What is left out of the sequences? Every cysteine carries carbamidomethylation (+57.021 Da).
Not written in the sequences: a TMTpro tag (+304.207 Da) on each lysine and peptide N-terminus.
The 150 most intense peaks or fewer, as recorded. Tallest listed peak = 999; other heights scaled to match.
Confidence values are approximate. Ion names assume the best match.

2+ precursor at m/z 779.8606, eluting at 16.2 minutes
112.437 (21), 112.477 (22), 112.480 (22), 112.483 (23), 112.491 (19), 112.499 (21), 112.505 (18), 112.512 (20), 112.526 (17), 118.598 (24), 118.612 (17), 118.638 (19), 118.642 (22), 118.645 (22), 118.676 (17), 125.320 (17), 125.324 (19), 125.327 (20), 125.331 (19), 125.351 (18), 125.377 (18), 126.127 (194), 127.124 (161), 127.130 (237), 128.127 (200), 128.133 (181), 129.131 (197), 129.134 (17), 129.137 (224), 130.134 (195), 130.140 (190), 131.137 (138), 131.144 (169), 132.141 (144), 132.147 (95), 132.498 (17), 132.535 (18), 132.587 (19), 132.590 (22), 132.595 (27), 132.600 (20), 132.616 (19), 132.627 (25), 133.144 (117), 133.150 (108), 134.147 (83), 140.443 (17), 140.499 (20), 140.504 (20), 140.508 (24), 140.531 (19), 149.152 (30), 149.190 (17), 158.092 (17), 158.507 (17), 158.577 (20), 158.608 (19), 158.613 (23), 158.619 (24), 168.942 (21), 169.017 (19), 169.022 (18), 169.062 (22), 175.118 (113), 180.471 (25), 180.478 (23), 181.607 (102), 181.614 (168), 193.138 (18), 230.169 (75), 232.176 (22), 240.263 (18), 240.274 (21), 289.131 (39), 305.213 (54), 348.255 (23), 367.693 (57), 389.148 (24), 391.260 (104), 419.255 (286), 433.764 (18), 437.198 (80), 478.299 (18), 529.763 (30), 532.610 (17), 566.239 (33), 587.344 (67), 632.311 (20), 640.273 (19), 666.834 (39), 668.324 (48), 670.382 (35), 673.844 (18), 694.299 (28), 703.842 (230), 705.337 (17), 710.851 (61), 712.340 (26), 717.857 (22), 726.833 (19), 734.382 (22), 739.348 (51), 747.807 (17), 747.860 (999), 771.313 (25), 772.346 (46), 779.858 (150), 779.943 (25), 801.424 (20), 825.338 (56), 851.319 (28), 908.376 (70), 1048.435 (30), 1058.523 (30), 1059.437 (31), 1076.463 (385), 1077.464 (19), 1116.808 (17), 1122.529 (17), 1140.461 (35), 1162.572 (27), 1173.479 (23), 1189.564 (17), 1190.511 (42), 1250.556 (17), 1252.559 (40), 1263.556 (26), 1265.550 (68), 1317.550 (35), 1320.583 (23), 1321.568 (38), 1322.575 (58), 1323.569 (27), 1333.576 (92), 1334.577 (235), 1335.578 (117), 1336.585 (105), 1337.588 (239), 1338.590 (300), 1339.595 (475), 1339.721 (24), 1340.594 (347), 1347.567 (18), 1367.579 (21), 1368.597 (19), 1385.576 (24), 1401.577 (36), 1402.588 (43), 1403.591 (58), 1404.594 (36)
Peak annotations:
- y1, 175.118
- y3, 437.198
- y4, 566.239
- y5, 694.299
- y6, 825.338
- y9, 1140.461
- b1, 419.255
- b3, 587.344
- b4, 734.382
- b7, 1122.529
- y1-NH3, 158.092
- y2-NH3, 289.131
- y7-CH4SO, 908.376
- y9-CH4SO, 1076.463
- b4-CH4SO, 670.382
- b5-CH4SO, 801.424
- b7-CH4SO, 1058.523
- b8-CH4SO, 1189.564
- b9-NH3, 1367.579
- a1, 391.260
- prec-CH4SO++, 747.860
- prec++, 779.858
- cleaved tag, 305.213
- reporter, 126.127
- reporter, 127.124
- reporter, 127.130
- reporter, 128.127
- reporter, 128.133
- reporter, 129.131
- reporter, 129.134
- reporter, 129.137
- reporter, 130.134
- reporter, 130.140
- reporter, 131.137
- reporter, 131.144
- reporter, 132.141
- reporter, 132.147
- reporter, 133.144
- reporter, 133.150
- reporter, 134.147
- y9-CH4SO isotope, 1077.464
Candidates:
1. NPAM[Oxidation]MQEMMR - 90%
Calculated monoisotopic mass: 1557.7097 Da; Mass error: -1.9 ppm; Share of listed intensity explained: 52%; Backbone bonds with an ion: 7 of 9; Order not shown by the fragments: P2-A3

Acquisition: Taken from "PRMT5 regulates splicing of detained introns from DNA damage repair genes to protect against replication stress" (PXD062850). The sample was sourced from Homo sapiens. Recorded for this sample: material: Merkel cell carcinoma cells. The peptides come from proteins digested with trypsin. MS instrument: Orbitrap Eclipse | fragmentation: HCD.